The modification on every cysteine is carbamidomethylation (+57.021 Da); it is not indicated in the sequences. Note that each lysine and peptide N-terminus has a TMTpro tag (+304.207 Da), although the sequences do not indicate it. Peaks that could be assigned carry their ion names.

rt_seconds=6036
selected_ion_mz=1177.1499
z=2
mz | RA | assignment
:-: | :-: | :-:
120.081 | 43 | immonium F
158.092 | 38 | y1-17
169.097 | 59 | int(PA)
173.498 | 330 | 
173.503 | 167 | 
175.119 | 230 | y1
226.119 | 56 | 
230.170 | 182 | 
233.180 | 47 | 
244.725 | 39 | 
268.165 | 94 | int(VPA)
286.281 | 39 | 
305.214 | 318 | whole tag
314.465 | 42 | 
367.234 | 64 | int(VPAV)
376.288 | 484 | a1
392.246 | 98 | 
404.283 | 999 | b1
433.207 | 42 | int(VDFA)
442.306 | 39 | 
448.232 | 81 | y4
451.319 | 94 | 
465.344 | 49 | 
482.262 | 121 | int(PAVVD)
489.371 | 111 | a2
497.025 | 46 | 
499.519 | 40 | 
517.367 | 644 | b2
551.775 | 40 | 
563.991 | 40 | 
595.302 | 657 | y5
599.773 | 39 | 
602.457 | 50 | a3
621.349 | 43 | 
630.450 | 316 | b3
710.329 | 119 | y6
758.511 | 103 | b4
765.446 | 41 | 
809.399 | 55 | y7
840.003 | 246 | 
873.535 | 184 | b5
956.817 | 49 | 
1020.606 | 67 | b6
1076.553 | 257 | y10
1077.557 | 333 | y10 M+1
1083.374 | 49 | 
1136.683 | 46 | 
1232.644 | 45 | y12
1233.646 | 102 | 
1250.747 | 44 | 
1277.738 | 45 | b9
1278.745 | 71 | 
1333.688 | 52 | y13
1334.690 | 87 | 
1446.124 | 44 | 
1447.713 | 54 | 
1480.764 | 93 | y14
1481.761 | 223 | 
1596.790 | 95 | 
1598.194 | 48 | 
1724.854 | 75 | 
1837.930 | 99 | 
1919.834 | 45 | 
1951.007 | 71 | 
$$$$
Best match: VILQDFTGVPAVVDFAAMR - 99%
Mods: only the fixed ones
Formula: C102[13C]7H174N24[15N]2O29S
Theoretical neutral mass: 2352.2836 Da
Mass error: +0.7 ppm
Cleavages seen: 13 of 18
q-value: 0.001
Measured neutral mass: 2352.285 Da
Stretches of unproven order: G8-V9, P10-V12, A16-M18

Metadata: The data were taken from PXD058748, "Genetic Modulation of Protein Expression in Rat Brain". The sample derives from Rattus norvegicus. The sample: material: whole brain. Proteolysis was carried out with trypsin. The spectra come from Orbitrap Fusion, and fragmentation was by HCD.